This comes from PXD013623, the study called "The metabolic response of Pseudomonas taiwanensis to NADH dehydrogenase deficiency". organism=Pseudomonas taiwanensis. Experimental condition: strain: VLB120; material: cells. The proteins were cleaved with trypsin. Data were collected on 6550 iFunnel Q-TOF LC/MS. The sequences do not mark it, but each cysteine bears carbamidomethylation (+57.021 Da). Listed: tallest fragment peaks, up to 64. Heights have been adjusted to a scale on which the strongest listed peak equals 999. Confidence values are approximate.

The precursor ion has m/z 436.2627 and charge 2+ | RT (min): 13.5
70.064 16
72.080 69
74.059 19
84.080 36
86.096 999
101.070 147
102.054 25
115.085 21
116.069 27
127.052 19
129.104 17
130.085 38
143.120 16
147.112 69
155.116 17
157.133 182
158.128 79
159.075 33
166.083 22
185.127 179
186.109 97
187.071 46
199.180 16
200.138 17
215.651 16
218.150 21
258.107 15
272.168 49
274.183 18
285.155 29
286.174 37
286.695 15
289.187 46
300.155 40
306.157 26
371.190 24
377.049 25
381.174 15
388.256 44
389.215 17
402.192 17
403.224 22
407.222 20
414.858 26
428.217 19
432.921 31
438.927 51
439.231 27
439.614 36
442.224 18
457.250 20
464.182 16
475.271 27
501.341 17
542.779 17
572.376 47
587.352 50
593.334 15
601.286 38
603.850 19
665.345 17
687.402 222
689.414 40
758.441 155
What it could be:
1. IADALVAAK (secure)
Precursor mass error: -7.6 ppm; Share of listed intensity explained: 64%; Cleavages seen: 8 of 8; Neutral mass: 870.511 Da
Identified fragments:
* 72.080 = imm(V)
* 84.080 = imm(K-NH3)
* 86.096 = imm(L/I)
* 130.085 = y1-NH3
* 147.112 = y1
* 157.133 = a2
* 159.075 = internal-AD-CO
* 185.127 = b2
* 187.071 = internal-AD
* 200.138 = y2-H2O
* 218.150 = y2
* 258.107 = internal-ADA
* 286.695 = y6++
* 289.187 = y3
* 300.155 = b3
* 371.190 = b4
* 388.256 = y4
* 501.341 = y5
* 572.376 = y6
* 687.402 = y7
* 758.441 = y8